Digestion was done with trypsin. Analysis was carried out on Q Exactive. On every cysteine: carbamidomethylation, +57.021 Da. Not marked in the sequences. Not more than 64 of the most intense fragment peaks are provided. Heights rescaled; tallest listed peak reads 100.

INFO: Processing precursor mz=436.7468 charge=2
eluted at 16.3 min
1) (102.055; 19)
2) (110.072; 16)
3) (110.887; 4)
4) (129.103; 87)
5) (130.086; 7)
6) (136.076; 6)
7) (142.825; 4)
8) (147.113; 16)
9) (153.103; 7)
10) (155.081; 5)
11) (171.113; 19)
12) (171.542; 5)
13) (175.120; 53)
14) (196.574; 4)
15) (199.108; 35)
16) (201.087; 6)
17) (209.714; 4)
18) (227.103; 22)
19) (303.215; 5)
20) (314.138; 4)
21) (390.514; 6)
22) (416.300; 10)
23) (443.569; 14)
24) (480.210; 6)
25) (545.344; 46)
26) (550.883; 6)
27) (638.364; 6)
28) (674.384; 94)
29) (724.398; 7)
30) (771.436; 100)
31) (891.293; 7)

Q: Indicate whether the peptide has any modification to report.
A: None.

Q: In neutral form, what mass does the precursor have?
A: The neutral mass is 871.479 Da, from (m/z − 1.00728) × 2.

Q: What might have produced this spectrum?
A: {"TPEELKR": "confident, 99%"}

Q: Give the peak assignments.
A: {"y(6)": 771.436, "y(5)": 674.384, "y(1)": 175.120, "y(4)": 545.344, "b(2)": 199.108, "int. PE": 227.103, "imm(E)": 102.055, "a(2)": 171.113, "y(3)": 416.300, "y(2)": 303.215}

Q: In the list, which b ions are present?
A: b2.